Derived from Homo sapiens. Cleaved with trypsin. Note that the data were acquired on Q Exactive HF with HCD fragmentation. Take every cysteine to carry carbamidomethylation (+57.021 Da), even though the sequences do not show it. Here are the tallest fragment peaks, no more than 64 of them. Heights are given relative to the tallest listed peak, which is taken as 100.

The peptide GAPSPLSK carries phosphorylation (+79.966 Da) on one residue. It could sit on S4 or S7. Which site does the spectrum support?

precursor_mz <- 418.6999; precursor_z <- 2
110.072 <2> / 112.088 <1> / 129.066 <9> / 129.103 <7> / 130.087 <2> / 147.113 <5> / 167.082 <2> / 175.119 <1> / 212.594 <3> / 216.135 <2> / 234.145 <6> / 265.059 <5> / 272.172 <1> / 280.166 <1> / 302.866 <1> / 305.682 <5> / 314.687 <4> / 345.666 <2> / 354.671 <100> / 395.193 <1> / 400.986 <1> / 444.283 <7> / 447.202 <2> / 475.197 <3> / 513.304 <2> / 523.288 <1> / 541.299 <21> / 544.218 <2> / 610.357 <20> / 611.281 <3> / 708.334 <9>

A fit to y2 at 234.145 and y4 at 444.283 is obtained with S4 and not with S7. Result: site S4, GAPS(+79.97)PLSK.

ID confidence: high
Explained peaks: 354.671 -> y6^2, 610.357 -> y6-H3PO4, 708.334 -> y6, 129.066 -> b2, 444.283 -> y4, 129.103 -> y1-H2O, 234.145 -> y2, 305.682 -> y6-H3PO4^2, 265.059 -> PS(+79.97) internal, 147.113 -> y1, 611.281 -> y5, 475.197 -> PS(+79.97)PL internal, 513.304 -> y5-H3PO4, 345.666 -> y6-H2O^2, 130.087 -> y1-NH3, 216.135 -> y2-H2O